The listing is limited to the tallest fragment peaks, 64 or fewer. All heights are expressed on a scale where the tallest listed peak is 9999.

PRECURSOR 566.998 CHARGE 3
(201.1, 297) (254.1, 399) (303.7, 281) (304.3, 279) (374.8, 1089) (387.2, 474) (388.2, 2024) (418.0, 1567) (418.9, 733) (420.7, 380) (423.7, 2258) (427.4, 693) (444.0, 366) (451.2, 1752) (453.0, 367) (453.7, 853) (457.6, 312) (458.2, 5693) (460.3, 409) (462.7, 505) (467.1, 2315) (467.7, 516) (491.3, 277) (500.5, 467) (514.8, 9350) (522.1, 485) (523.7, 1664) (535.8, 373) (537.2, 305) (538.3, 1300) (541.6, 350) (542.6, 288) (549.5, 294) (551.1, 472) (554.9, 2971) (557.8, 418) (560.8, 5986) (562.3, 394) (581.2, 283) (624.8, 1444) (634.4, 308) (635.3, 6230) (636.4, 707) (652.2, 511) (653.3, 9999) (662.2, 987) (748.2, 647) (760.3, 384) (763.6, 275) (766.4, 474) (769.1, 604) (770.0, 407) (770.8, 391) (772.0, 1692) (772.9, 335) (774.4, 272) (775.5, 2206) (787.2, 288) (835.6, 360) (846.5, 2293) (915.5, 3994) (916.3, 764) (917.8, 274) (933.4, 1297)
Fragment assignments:
- 653.3: y3
- 514.8: b7-H2O 2+
- 635.3: y3-H2O
- 560.8: precursor-H2O 3+
- 458.2: b6-H2O 2+
- 915.5: b6-H2O
- 467.1: b6 2+
- 846.5: b5
- 423.7: b5 2+
- 775.5: b4
- 388.2: b4 2+
- 451.2: y1
- 523.7: b7 2+
- 538.3: y2
- 933.4: b6
- 662.2: b3
- 453.7: y6-H2O 2+
- 636.4: y3-H2O isotope
- 462.7: y6 2+
- 766.4: y4
- 634.4: a3
- 581.2: b8 2+
First choice: (itraq8)-EDLIASIDSK(itraq8)
Confidence: confident, 99%
Elemental formula: C60[13C]14H127N17[15N]2O25
Calculated mass: 1697.9661 Da
Explained intensity: 72%
Protein match: Saccharopine dehydrogenase [NADP(+), L-glutamate-forming] (LYS9, P38999)
Residues: 293-302
Species: Saccharomyces cerevisiae

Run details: Sample: Saccharomyces cerevisiae. Protease: trypsin. For these spectra the fragmentation method was CID. Fragment masses are of low resolution, good to about 0.5 m/z.